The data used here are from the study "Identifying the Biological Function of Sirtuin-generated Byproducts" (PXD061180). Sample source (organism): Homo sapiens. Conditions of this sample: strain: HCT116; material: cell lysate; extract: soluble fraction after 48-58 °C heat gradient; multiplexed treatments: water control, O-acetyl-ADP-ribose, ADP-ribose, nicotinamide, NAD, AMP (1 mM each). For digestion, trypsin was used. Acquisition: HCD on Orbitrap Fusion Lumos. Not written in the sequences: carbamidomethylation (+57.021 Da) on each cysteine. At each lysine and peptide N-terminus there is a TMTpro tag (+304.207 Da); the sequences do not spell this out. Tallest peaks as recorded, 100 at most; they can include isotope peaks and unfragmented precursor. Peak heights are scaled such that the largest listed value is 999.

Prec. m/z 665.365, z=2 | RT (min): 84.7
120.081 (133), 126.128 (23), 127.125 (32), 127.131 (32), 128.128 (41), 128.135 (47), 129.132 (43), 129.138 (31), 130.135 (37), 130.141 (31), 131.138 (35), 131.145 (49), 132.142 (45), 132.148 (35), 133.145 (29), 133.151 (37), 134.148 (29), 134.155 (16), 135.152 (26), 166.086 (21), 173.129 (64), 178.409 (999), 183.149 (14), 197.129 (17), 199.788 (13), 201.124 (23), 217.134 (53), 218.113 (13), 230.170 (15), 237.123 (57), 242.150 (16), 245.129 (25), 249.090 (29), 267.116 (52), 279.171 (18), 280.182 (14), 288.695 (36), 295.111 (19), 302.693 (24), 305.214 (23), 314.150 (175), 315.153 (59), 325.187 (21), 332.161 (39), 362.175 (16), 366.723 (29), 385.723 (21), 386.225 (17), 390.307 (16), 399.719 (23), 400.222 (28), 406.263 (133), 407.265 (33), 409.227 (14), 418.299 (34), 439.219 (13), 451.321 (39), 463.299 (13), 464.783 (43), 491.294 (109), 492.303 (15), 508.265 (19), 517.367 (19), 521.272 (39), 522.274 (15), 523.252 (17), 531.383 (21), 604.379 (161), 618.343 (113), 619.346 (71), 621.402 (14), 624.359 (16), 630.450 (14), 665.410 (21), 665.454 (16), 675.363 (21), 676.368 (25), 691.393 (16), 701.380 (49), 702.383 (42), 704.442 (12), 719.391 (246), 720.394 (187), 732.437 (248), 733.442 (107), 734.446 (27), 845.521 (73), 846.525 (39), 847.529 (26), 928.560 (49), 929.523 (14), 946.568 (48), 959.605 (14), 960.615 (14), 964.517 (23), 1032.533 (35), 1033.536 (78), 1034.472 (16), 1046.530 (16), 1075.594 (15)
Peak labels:
* 732.437 = b3
* 604.379 = b2
* 120.081 = immonium F
* 491.294 = b1
* 733.442 = b3 isotope
* 845.521 = b4
* 237.123 = y2
* 928.560 = b5-H2O
* 131.145 = tag reporter
* 946.568 = b5
* 128.135 = tag reporter
* 132.142 = tag reporter
* 129.132 = tag reporter
* 128.128 = tag reporter
* 846.525 = b4 isotope
* 130.135 = tag reporter
* 133.151 = tag reporter
* 131.138 = tag reporter
* 132.148 = tag reporter
* 127.125 = tag reporter
* 127.131 = tag reporter
* 130.141 = tag reporter
* 129.138 = tag reporter
* 134.148 = tag reporter
* 133.145 = tag reporter
* 734.446 = b3 2nd isotope
* 135.152 = tag reporter
* 847.529 = b4 2nd isotope
* 305.214 = intact tag
* 126.128 = tag reporter
* 134.155 = tag reporter
* 362.175 = internal LTM(+15.99)
* 1075.594 = b6-H2O
* 463.299 = a1
* 704.442 = a3
First choice: WLQLTM(+15.99)FA
Assignment confidence: secure
Calculated mass: 1328.7123 Da; Share of listed intensity explained: 34%; Bonds covered: 6 of 7; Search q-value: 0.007; Protein match: Calpain-1 catalytic subunit (CAPN1, P07384); Location: 707-714; Organism: Homo sapiens; Measured neutral mass: 1328.715 Da; Residues the ladder does not order: F7-A8